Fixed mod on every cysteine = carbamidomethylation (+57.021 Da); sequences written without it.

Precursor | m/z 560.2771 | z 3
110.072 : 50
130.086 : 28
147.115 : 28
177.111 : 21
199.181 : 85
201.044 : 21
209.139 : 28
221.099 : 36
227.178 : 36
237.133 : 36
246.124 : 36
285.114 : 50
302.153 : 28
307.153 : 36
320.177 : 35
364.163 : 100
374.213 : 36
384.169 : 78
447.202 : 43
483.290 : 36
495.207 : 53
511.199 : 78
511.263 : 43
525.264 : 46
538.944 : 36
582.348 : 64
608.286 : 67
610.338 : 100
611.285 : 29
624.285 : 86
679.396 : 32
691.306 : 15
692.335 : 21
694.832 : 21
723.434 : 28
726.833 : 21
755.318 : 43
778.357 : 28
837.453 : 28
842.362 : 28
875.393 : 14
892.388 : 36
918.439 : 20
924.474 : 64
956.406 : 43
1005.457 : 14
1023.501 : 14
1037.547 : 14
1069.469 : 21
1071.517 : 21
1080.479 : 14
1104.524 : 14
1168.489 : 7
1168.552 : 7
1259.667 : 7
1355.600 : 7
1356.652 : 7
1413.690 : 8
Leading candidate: LIM[Oxidation]HVINSMLM[Oxidation]GCK 0.65; LIM[Oxidation]HVINSM[Oxidation]LMGCK 0.30
Localization is not certain.
Measured neutral mass: 1677.809 Da
Interpreted peaks, assuming the first: 110.072 (imm. H), 130.086 (y1-NH3), 147.115 (y1), 199.181 (a2), 209.139 (HV-CO internal), 227.178 (b2), 237.133 (HV internal), 364.163 (y3), 374.213 (b3), 384.169 (M[Oxidation]HV internal), 447.202 (y4-CH4SO), 511.199 (y4), 511.263 (b4), 538.944 (prec-CH4SO(3+)), 582.348 (a5), 610.338 (b5), 624.285 (y5), 694.832 (y12-CH4SO(2+)), 723.434 (b6), 726.833 (y12(2+)), 755.318 (y6), 778.357 (y7-CH4SO), 837.453 (b7), 842.362 (y7), 956.406 (y8), 1037.547 (b9-H2O), 1069.469 (y9), 1168.552 (y10)

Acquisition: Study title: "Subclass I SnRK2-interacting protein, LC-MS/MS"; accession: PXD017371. This one is from Arabidopsis thaliana. Sample details: material: seedlings, GFP immunoprecipitate; extract: anti-GFP co-immunoprecipitation. For digestion, trypsin was used. Data were collected on TripleTOF 5600.